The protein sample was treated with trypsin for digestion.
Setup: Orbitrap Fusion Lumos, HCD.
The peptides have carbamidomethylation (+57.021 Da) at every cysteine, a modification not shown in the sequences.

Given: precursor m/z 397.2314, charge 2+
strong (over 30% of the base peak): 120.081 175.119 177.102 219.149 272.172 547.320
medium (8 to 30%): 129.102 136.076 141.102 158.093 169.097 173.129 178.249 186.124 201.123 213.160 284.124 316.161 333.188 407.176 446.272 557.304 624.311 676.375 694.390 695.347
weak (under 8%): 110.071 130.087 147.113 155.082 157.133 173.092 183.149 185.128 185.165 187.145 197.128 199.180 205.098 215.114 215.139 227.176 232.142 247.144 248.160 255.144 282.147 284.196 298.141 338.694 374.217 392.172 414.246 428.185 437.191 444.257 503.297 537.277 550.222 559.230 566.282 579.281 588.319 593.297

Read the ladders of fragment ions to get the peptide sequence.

Precursor (2+) at m/z 397.2314: neutral mass 792.448 Da.

y series, reading in from the C-terminus, initial value water plus a proton (19.018):
y1 175.119: +156.101 = R
y2 232.142: +57.023 = G
y3 333.188: +101.046 = T
y4 446.272: +113.084 = L/I
y5 547.320: +101.048 = T
y6 694.390: +147.070 = F
From the end of the y ladder to the whole peptide (MH+): 99.07 = V

The sequence assigned to this spectrum is VFTITGR, and its computed mass is 792.449 Da. The ladders do not distinguish L from I.

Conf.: 99%
Peak annotations: imm. F = 120.081, y1-NH3 = 158.093, y1 = 175.119, y2-NH3 = 215.114, a2 = 219.149, y2 = 232.142, b2 = 247.144, y3-NH3 = 316.161, y3 = 333.188, y6-H2O 2+ = 338.694, y4 = 446.272, y5 = 547.320, y6-H2O = 676.375, y6 = 694.390